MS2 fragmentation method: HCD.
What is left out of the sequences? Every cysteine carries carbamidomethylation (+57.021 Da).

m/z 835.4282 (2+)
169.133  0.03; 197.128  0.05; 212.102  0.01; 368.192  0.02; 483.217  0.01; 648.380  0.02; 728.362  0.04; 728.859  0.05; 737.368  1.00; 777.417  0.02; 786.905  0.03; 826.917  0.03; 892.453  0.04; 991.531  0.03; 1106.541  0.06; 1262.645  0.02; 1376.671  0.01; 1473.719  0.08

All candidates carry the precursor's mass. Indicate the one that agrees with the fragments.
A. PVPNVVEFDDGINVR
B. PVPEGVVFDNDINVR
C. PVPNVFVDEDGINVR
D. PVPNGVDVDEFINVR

Option: D; peptide: PVPNGVDVDEFINVR. Series b and y, matched ions: 6 for A, 5 for B, 6 for C and 11 for D.

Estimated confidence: very high, 99%
Matched peaks:
a2+ 169.133
b2+ 197.128
PN internal 212.102
VPNG internal 368.192
PNGVD internal 483.217
y5+ 648.380
y13-H2O++ 728.362
y13-NH3++ 728.859
y13++ 737.368
y6+ 777.417
y14++ 786.905
precursor-NH3++ 826.917
y7+ 892.453
y8+ 991.531
y9+ 1106.541
y11+ 1262.645
y12+ 1376.671
y13+ 1473.719